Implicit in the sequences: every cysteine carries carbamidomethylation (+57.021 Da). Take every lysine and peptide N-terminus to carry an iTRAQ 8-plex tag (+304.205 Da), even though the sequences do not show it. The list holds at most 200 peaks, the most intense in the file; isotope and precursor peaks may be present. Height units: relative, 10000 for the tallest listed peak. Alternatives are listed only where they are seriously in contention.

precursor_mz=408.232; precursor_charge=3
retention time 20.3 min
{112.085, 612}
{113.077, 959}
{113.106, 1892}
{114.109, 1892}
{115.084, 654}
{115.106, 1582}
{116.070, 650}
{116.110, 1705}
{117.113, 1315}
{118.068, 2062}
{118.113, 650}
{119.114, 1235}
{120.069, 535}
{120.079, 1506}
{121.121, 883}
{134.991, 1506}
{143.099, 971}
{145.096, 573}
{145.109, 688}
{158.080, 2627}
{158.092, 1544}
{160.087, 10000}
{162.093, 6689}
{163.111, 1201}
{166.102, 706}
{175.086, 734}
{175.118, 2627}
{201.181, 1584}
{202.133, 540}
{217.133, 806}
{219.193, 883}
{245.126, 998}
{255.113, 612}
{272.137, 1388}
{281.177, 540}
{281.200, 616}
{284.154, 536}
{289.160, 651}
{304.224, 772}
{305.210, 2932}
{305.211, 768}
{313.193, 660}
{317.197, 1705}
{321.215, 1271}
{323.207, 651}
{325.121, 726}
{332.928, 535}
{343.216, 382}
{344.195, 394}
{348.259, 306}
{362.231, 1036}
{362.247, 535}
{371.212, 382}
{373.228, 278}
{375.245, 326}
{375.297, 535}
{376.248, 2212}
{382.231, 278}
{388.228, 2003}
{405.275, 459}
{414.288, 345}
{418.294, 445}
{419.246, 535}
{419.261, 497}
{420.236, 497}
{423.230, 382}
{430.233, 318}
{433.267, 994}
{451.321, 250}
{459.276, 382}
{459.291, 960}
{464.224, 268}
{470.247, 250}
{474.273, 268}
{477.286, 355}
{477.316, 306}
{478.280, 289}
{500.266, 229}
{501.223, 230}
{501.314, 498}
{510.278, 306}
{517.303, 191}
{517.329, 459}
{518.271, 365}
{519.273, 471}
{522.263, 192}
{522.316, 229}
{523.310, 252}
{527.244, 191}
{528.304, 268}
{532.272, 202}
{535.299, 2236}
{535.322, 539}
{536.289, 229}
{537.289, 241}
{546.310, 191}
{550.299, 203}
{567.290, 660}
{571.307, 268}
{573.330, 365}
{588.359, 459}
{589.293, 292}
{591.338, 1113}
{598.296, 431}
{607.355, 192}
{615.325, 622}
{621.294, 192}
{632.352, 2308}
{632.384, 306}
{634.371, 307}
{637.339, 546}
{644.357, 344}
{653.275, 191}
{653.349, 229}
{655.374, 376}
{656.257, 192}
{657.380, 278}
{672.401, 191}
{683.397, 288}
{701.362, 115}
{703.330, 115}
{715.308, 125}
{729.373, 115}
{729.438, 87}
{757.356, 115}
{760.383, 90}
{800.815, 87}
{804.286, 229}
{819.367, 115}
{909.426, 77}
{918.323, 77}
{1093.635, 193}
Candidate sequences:
1. ATNPFVNR	99%
Modified residues: only the fixed ones | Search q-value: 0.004 | From protein: Reticulon-4 (Rtn4, Q99P72) | Position in protein: 264-271 | Order not shown by the fragments: T2-N3
Identified fragments: 175.118 -> y1, 289.160 -> y2, 388.228 -> y3, 535.299 -> y4, 632.352 -> y5, 376.248 -> b1, 591.338 -> b3, 158.092 -> y1-NH3, 272.137 -> y2-NH3, 518.271 -> y4-NH3, 615.325 -> y5-NH3, 573.330 -> b3-H2O, 344.195 -> int. PFV, 112.085 -> immonium R-NH3, 305.211 -> tag ion, 113.106 -> reporter, 114.109 -> reporter, 115.106 -> reporter, 116.110 -> reporter, 117.113 -> reporter, 118.113 -> reporter, 119.114 -> reporter, 121.121 -> reporter

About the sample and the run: Sample source (organism): Mus musculus. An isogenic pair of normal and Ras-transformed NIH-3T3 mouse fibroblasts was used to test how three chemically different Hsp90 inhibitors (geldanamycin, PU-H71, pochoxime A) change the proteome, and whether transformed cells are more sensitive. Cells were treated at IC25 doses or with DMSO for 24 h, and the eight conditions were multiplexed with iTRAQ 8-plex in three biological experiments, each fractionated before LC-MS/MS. Experimental condition: material: cultured fibroblast cells; time: 24 h treatment; medium: DMEM with 10% fetal bovine serum; mixed in run: normal NIH-3T3 and Ras-transformed NIH-3T3 cells treated with vehicle (DMSO), geldanamycin, PU-H71 or pochoxime A. The peptides come from proteins digested with trypsin. Spectra were acquired on TripleTOF 5600.